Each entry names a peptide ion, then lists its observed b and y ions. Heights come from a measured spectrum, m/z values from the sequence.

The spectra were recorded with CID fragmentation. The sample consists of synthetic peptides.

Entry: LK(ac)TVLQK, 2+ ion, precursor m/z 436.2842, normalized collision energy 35
147.113 : 5 "y1"
275.171 : 4 "y2"
284.197 : 37 "b2"
379.742 : 8 "y6++"
385.245 : 7 "b3"
388.255 : 7 "y3"
484.313 : 3 "b4"
487.324 : 7 "y4"
588.372 : 100 "y5"
597.397 : 4 "b5"
725.456 : 8 "b6"
758.477 : 8 "y6"

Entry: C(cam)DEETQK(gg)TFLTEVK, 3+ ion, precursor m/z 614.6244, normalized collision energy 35
238.639 : 2 "y4++"
246.181 : 29 "y2"
276.065 : 17 "b2"
295.181 : 1 "y5++"
368.716 : 6 "y6++"
375.224 : 7 "y3"
405.107 : 17 "b3"
419.239 : 5 "y7++"
476.271 : 46 "y4"
503.201 : 17 "b7++"
534.150 : 30 "b4"
540.308 : 59 "y8++"
553.725 : 25 "b8++"
589.356 : 100 "y5"
604.338 : 13 "y9++"
627.259 : 5 "b9++"
635.198 : 16 "b5"
654.862 : 25 "y10++"
683.801 : 12 "b10++"
719.383 : 16 "y11++"
734.325 : 8 "b11++"
736.424 : 90 "y6"
763.256 : 33 "b6"
783.904 : 21 "y12++"
798.846 : 10 "b12++"
837.472 : 69 "y7"
841.418 : 25 "y13++"
848.380 : 8 "b13++"
1005.394 : 5 "b7"
1079.609 : 6 "y8"
1106.442 : 3 "b8"
1253.510 : 1 "b9"
1366.594 : 1 "b10"

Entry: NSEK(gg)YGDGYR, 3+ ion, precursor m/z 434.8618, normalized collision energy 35
175.119 : 12 "y1"
198.106 : 3 "y3++"
202.082 : 27 "b2"
255.619 : 35 "y4++"
284.130 : 56 "y5++"
287.135 : 5 "b4++"
331.125 : 15 "b3"
338.182 : 19 "y2"
365.661 : 43 "y6++"
368.667 : 38 "b5++"
395.204 : 56 "y3"
397.177 : 60 "b6++"
454.691 : 11 "b7++"
483.202 : 7 "b8++"
486.730 : 81 "y7++"
510.231 : 66 "y4"
551.252 : 66 "y8++"
564.733 : 7 "b9++"
567.252 : 100 "y5"
573.263 : 12 "b4"
594.768 : 83 "y9++"
730.315 : 14 "y6"
736.326 : 14 "b5"
793.348 : 4 "b6"

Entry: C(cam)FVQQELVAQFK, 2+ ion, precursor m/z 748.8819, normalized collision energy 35
294.181 : 21 "y2"
308.106 : 21 "b2"
407.175 : 41 "b3"
422.240 : 20 "y3"
493.277 : 100 "y4"
535.233 : 13 "b4"
545.798 : 1 "y9++"
592.345 : 37 "y5"
595.332 : 3 "y10++"
663.292 : 13 "b5"
668.867 : 1 "y11++"
705.429 : 27 "y6"
792.334 : 10 "b6"
834.472 : 37 "y7"
905.419 : 24 "b7"
962.531 : 44 "y8"
1004.487 : 62 "b8"
1075.524 : 30 "b9"
1090.589 : 71 "y9"
1189.658 : 51 "y10"
1203.583 : 26 "b10"
1336.726 : 1 "y11"
1350.651 : 13 "b11"

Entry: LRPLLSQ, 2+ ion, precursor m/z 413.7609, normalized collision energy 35
147.076 : 20 "y1"
234.108 : 64 "y2"
240.668 : 1 "b4++"
270.192 : 71 "b2"
297.210 : 5 "b5++"
340.726 : 9 "b6++"
347.193 : 17 "y3"
357.219 : 4 "y6++"
367.245 : 3 "b3"
480.329 : 16 "b4"
557.329 : 100 "y5"
593.413 : 100 "b5"
680.445 : 52 "b6"
713.430 : 2 "y6"